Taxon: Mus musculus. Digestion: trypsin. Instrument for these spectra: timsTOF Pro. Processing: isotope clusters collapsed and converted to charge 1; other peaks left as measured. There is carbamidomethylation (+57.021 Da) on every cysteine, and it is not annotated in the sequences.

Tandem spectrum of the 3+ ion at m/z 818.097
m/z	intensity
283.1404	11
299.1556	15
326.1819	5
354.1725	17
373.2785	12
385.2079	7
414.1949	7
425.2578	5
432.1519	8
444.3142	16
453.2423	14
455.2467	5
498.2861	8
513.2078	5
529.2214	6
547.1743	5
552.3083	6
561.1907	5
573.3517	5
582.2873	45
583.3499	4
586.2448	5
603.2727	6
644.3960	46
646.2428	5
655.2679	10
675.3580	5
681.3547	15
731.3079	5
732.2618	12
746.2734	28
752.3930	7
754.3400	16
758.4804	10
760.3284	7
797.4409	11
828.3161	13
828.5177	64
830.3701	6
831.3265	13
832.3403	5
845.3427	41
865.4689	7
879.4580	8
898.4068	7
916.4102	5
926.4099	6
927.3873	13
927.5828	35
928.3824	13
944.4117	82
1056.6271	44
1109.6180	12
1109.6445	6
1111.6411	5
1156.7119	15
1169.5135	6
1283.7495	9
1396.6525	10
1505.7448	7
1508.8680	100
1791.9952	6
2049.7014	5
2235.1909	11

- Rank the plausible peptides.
  NAIDDGCVVPGAGAVEVALAEALIK (very high, 99%)

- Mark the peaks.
  283.1404 int. PGAG; 354.1725 int. PGAGA; 373.2785 y(3); 385.2079 int. ALAE; 414.1949 b(4); 432.1519 int. DGCV; 444.3142 y(4); 453.2423 int. PGAGAV; 529.2214 b(5); 573.3517 y(5); 586.2448 b(6); 644.3960 y(6); 746.2734 b(7); 828.3161 b(8)-NH3; 828.5177 y(8); 845.3427 b(8); 916.4102 a(9); 926.4099 b(9)-H2O; 927.3873 b(9)-NH3; 927.5828 y(9); 928.3824 b(9)-NH3 iso1; 944.4117 b(9); 1056.6271 y(10); 1169.5135 b(12); 1283.7495 y(13); 1396.6525 b(15); 1508.8680 y(16)

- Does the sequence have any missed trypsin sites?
  None.

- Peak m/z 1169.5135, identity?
  The signal at m/z 1169.5135 is annotated b(12): the first 12 residues (NAIDDGCVVPGA), charge 1+.